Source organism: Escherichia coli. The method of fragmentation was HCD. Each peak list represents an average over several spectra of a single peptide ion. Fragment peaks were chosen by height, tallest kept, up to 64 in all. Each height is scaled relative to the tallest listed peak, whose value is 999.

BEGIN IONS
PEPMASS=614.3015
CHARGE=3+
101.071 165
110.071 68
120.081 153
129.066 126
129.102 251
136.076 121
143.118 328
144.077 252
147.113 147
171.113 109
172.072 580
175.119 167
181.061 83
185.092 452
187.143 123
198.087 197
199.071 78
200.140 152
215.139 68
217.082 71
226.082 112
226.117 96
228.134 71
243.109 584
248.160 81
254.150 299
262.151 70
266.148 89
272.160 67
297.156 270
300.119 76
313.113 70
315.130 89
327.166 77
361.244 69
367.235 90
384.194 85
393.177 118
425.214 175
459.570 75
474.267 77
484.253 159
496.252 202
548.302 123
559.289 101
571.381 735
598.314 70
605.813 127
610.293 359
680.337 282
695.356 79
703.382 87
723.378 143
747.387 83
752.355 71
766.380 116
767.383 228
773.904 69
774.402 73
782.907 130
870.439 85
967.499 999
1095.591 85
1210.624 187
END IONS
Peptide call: (+100.02)-QAVTMDKPFLNAYSR (0.99)
Modified residues: succinylation on the N-terminus; Elemental formula: C81H125N21O26S; Matched intensity: 34%; Backbone bonds with an ion: 11 of 14; Protein: Malate synthase A (aceB, P08997); Protein positions: 299-313; Organism: Escherichia coli; Residues whose order the peaks leave open: Q1-A2, V3-M5
Fragment matches: 175.12 = y1 | 262.15 = y2 | 425.21 = y3 | 496.25 = y4 | 610.29 = y5 | 723.38 = y6 | 870.44 = y7 | 967.50 = y8 | 484.25 = y8++ | 1095.59 = y9 | 548.30 = y9++ | 1210.62 = y10 | 605.81 = y10++ | 300.12 = b2 | 254.15 = internal AVT-H2O | 272.16 = internal AVT | 101.07 = immonium Q | 120.08 = immonium F | 136.08 = immonium Y